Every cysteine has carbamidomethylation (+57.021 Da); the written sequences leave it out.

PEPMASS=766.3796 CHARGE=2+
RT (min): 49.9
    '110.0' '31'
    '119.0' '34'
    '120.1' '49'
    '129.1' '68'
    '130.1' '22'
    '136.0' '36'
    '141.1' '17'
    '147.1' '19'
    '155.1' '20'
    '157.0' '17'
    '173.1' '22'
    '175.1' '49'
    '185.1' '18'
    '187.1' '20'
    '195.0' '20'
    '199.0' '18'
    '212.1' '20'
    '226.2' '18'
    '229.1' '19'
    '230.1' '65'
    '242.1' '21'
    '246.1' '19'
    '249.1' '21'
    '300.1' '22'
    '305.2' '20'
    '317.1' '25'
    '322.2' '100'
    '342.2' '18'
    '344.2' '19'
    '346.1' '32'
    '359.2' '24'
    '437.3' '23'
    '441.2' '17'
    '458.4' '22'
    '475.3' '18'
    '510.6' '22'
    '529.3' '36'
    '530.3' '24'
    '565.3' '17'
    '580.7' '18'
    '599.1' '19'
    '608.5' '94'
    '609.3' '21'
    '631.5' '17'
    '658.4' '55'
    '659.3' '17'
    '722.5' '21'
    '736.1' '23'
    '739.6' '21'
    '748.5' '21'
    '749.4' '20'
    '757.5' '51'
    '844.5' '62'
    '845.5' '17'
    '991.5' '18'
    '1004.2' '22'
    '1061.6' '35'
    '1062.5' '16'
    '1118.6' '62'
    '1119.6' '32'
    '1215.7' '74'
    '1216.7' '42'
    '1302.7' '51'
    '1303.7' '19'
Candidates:
* TQSPGGCSVEAVLAR | 99%
Modified residues: only the fixed ones
Elemental formula: C62H106N20O23S
Precursor mass error: -0.9 ppm
Backbone bonds with an ion: 11 of 14
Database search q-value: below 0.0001
Precursor neutral mass: 1530.745 Da
Order taken from the database: T1-Q2, G6-C7, S8-V9
Peaks accounted for:
    '110.0' '31' = n/a
    '119.0' '34' = n/a
    '120.1' '49' = n/a
    '129.1' '68' = n/a
    '130.1' '22' = n/a
    '136.0' '36' = n/a
    '141.1' '17' = n/a
    '147.1' '19' = n/a
    '155.1' '20' = n/a
    '157.0' '17' = y1-18
    '173.1' '22' = n/a
    '175.1' '49' = y1
    '185.1' '18' = n/a
    '187.1' '20' = n/a
    '195.0' '20' = n/a
    '199.0' '18' = n/a
    '212.1' '20' = b2-18
    '226.2' '18' = n/a
    '229.1' '19' = y2-17
    '230.1' '65' = b2
    '242.1' '21' = n/a
    '246.1' '19' = y2
    '249.1' '21' = n/a
    '300.1' '22' = b3-17
    '305.2' '20' = n/a
    '317.1' '25' = b3
    '322.2' '100' = n/a
    '342.2' '18' = y3-17
    '344.2' '19' = n/a
    '346.1' '32' = n/a
    '359.2' '24' = y3
    '437.3' '23' = n/a
    '441.2' '17' = y4-17
    '458.4' '22' = y4
    '475.3' '18' = n/a
    '510.6' '22' = n/a
    '529.3' '36' = y5
    '530.3' '24' = n/a
    '565.3' '17' = n/a
    '580.7' '18' = n/a
    '599.1' '19' = n/a
    '608.5' '94' = y12(2+)
    '609.3' '21' = n/a
    '631.5' '17' = n/a
    '658.4' '55' = y6
    '659.3' '17' = y6 isotope
    '722.5' '21' = n/a
    '736.1' '23' = n/a
    '739.6' '21' = n/a
    '748.5' '21' = n/a
    '749.4' '20' = n/a
    '757.5' '51' = n/a
    '844.5' '62' = y8
    '845.5' '17' = y8 isotope
    '991.5' '18' = n/a
    '1004.2' '22' = n/a
    '1061.6' '35' = y10
    '1062.5' '16' = y10 isotope
    '1118.6' '62' = y11
    '1119.6' '32' = y11 isotope
    '1215.7' '74' = y12
    '1216.7' '42' = y12 isotope
    '1302.7' '51' = y13
    '1303.7' '19' = y13 isotope

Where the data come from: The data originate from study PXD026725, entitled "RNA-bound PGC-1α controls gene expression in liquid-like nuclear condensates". Taxon: Mus musculus. Digestion: trypsin. Fragment tolerance: 0.5 m/z.